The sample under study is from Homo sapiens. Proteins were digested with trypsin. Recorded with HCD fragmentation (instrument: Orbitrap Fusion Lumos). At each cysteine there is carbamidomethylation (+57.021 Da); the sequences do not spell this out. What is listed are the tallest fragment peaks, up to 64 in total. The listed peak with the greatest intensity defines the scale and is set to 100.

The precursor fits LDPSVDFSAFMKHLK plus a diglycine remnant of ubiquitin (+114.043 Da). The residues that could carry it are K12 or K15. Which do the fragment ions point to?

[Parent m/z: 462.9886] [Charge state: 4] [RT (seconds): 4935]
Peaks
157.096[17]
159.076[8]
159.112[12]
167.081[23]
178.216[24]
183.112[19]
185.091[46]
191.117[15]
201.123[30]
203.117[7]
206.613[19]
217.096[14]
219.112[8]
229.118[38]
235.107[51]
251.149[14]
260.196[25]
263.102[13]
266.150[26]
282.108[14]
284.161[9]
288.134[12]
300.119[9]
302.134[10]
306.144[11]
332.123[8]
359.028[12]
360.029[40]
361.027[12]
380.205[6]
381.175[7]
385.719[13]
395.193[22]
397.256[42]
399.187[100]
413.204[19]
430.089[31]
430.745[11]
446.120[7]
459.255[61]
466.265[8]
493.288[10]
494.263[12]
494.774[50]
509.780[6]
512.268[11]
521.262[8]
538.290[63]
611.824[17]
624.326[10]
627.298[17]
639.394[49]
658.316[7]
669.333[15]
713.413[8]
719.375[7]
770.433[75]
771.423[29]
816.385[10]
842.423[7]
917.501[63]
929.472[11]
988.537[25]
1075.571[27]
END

Agreement with y2+ at 260.196 and y3+ at 397.256 is found for K12 but not for K15. Localized to K12: LDPSVDFSAFMK(+114.04)HLK.

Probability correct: 0.99
Fragment ions:
ion	m/z
y2+ +LK	260.196
y3+ +H	397.256
y4+ +K(+114.04)	639.394
y5+ +M	770.433
y5++	385.719
y6+ +F	917.501
y6++	459.255
y7+ +A	988.537
y7++	494.774
y8+ +S	1075.571
y8++	538.290
y9++ +F	611.824
y10++ +D	669.333
b2+ +LD	229.118
b4+ +PS	413.204
b5+ +V	512.268
b6+ +D	627.298
b4-H2O+	395.193
b5-H2O+	494.263
a2+	201.123
internal PS-CO	157.096
internal SA	159.076
internal PS-H2O	167.081
internal PS	185.091
internal AF-CO	191.117
internal FS-H2O	217.096
internal AF	219.112
internal FS	235.107
internal HL	251.149
internal DF	263.102
internal PSV-H2O	266.150
internal DPS-H2O	282.108
internal PSV	284.161
internal FSA-H2O	288.134
internal DPS	300.119
internal SVD	302.134
internal FSA	306.144
internal K(+114.04)H	380.205
internal DPSV	399.187
internal K(+114.04)HL	493.288
internal MK(+114.04)HL	624.326
internal FMK(+114.04)H	658.316